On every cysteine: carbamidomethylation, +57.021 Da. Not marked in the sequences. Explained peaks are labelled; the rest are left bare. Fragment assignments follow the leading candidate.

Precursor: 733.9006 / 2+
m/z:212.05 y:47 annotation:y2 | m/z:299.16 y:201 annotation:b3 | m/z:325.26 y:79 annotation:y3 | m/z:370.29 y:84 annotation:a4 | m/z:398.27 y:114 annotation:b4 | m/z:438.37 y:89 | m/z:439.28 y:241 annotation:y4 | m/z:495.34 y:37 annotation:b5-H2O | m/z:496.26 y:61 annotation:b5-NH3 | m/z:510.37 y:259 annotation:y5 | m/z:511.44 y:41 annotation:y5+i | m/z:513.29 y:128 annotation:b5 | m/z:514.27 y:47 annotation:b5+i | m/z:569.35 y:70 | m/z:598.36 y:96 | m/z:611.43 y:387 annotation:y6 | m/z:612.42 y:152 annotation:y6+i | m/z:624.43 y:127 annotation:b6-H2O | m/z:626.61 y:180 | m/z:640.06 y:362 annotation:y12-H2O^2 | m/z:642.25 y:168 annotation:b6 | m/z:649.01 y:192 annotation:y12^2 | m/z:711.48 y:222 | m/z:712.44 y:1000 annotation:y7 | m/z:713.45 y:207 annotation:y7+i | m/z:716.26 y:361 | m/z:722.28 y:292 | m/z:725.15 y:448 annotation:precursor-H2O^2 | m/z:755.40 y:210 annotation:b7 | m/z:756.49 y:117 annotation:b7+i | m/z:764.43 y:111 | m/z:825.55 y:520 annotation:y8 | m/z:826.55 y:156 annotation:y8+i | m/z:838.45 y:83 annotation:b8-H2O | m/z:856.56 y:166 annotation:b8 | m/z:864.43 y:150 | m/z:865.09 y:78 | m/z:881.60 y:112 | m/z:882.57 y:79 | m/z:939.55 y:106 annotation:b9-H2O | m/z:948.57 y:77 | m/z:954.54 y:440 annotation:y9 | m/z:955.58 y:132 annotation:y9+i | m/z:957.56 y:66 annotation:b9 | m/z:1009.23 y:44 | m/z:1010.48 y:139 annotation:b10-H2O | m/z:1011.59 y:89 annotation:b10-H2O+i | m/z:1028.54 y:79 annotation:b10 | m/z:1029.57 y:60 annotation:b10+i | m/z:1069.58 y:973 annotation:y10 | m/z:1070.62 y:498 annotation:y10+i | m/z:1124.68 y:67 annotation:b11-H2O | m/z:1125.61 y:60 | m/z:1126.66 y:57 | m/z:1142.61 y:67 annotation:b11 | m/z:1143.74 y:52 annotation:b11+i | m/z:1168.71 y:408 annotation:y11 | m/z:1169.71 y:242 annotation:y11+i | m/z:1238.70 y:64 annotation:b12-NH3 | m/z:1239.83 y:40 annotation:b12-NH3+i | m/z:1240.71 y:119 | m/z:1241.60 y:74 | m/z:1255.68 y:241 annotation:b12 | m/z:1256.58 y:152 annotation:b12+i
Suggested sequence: LGQVDEITTANIGK[Label:13C(6)15N(2)] (prob. 0.99)
Elemental formula: C56[13C]6H107N15[15N]2O23 | Theoretical neutral mass: 1465.7868 Da | Cleavages seen: 11 of 13 | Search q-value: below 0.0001 | Protein: Peptidase M20/M25/M40 family protein (NWMN_1418, A0A0H3K8A2) | Position in protein: 218-231 | Taxon: Staphylococcus aureus | Neutral mass: 1465.787 Da

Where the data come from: In terms of species, the sample is from Staphylococcus aureus subsp. aureus str. Newman. Proteolysis was carried out with trypsin. Expect fragment mass errors of up to 0.5 m/z.